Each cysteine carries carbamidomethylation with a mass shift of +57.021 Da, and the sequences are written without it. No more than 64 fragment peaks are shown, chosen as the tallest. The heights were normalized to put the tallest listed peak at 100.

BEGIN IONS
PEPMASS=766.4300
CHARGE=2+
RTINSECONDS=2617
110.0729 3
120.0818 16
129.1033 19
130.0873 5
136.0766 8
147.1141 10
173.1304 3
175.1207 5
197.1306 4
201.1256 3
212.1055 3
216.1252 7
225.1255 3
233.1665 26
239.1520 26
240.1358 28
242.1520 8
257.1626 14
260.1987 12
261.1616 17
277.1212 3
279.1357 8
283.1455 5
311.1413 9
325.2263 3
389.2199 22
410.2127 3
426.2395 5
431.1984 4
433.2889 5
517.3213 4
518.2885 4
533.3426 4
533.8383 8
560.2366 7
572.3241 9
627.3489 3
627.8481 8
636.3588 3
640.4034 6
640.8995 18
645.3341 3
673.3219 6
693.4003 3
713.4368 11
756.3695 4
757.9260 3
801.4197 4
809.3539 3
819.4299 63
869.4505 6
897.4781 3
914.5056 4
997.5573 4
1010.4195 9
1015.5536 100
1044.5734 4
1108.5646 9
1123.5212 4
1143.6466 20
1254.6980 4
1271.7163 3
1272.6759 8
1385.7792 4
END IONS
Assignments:
m/z 147.11: y1 +K
m/z 260.20: y2 +L
m/z 518.29: y4 +EE
m/z 819.43: y7 +PGF
m/z 410.21: y7^2
m/z 1015.55: y9 +PV
m/z 1143.65: y10 +K
m/z 1271.72: y11 +Q
m/z 636.36: y11^2
m/z 261.16: b2 +FL
m/z 389.22: b3 +Q
m/z 517.32: b4 +K
m/z 713.44: b6 +PV
m/z 572.32: b10^2
m/z 1272.68: b11 +E
m/z 1385.78: b12 +L
m/z 129.10: y1-18
m/z 130.09: y1-17
m/z 801.42: y7-18
m/z 1254.70: y11-17
m/z 627.35: y11-18^2
m/z 627.85: y11-17^2
m/z 997.56: b9-17
m/z 233.17: a2
m/z 757.93: precursor-17^2
m/z 197.13: int(PV)
m/z 242.15: int(LQ)
m/z 257.16: int(QK)
m/z 277.12: int(FE)
m/z 325.23: int(KPV)
m/z 431.20: int(PGFE)
m/z 560.24: int(PGFEE)
m/z 673.32: int(PGFEEL)
m/z 120.08: imm. F
First choice: FLQKPVPGFEELK
Match confidence: 99%
Modified residues: none
Molecular formula: C74H114N16O19
Mass error: +0.5 ppm
Matched intensity: 68%
Protein match: Protein farnesyltransferase subunit beta (FNTB, P49356)
Protein positions: 415-427
Taxon: Homo sapiens
Residues whose order the peaks leave open: F1-L2, P5-V6, P7-F9

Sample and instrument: Species: Homo sapiens. Fragmentation | HCD.